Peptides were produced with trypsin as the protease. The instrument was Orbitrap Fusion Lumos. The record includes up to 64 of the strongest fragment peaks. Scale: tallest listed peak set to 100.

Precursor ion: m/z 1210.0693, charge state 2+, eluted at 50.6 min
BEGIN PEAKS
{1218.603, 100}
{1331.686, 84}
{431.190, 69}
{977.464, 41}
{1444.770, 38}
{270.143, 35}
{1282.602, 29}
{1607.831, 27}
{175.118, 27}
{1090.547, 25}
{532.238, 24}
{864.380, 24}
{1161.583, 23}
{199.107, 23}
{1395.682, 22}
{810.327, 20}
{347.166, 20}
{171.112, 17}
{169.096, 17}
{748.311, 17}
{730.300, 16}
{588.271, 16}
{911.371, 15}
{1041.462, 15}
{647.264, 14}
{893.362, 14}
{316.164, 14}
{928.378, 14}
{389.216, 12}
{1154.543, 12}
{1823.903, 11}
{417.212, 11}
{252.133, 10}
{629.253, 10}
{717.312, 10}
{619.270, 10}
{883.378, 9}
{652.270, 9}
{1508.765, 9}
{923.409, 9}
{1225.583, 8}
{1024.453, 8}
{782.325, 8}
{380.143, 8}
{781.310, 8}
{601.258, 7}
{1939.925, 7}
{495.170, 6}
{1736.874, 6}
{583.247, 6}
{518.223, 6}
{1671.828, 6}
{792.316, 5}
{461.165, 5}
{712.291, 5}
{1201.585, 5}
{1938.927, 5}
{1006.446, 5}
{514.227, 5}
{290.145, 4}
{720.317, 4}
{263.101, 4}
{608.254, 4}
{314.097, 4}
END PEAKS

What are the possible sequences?
TPAFDSEYILGAILFENTM[Oxidation]DR [0.99]

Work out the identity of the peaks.
171.112: a2
175.118: y1
199.107: b2
252.133: b3-H2O
270.143: b3
290.145: y2
316.164: int PAF
380.143: int SEY
389.216: a4
417.212: b4
431.190: int PAFD
495.170: int DSEY
514.227: b5-H2O
518.223: int PAFDS
532.238: b5
588.271: y5-CH4SO
601.258: b6-H2O
619.270: b6
647.264: int PAFDSE
652.270: y5
717.312: y6-CH4SO
720.317: a7
730.300: b7-H2O
748.311: b7
781.310: y6
864.380: y7-CH4SO
883.378: a8
893.362: b8-H2O
911.371: b8
928.378: y7
977.464: y8-CH4SO
1006.446: b9-H2O
1024.453: b9
1041.462: y8
1090.547: y9-CH4SO
1154.543: y9
1161.583: y10-CH4SO
1218.603: y11-CH4SO
1225.583: y10
1282.602: y11
1331.686: y12-CH4SO
1395.682: y12
1444.770: y13-CH4SO
1508.765: y13
1607.831: y14-CH4SO
1671.828: y14
1736.874: y15-CH4SO
1823.903: y16-CH4SO
1938.927: y17-CH4SO
1939.925: y17-CH4SO isotope

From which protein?
Fructose-bisphosphate aldolase class 1 (fda, A5FLD7), residues 63 to 83.